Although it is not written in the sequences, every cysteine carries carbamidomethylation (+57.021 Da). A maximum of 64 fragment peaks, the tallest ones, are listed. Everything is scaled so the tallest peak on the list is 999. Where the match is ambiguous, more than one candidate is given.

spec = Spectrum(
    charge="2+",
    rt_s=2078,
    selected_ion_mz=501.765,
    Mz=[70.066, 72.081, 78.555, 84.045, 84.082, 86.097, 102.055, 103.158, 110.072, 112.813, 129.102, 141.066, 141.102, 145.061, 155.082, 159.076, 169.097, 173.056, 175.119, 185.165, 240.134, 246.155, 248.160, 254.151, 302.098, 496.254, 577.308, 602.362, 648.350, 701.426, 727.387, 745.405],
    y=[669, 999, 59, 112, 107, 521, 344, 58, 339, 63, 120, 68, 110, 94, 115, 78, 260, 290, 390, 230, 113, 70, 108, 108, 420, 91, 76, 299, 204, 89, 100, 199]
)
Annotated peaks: 175.119: y1 | 246.155: y2 | 602.362: y6 | 701.426: y7 | 173.056: b2 | 302.098: b3 | 145.061: a2 | 72.081: V immonium | 84.045: E-H2O immonium | 102.055: E immonium
Best candidate: DGEVVGTVAR [99%]
PTMs: none; Backbone bonds with an ion: 5 of 9; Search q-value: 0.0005

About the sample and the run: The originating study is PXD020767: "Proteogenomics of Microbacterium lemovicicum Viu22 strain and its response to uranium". Source organism: Microbacterium sp. LEw-1055. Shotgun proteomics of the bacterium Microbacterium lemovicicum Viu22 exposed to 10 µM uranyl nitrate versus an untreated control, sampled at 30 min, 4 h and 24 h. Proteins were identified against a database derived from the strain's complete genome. The digestion used trypsin. MS/MS acquired on Q Exactive HF.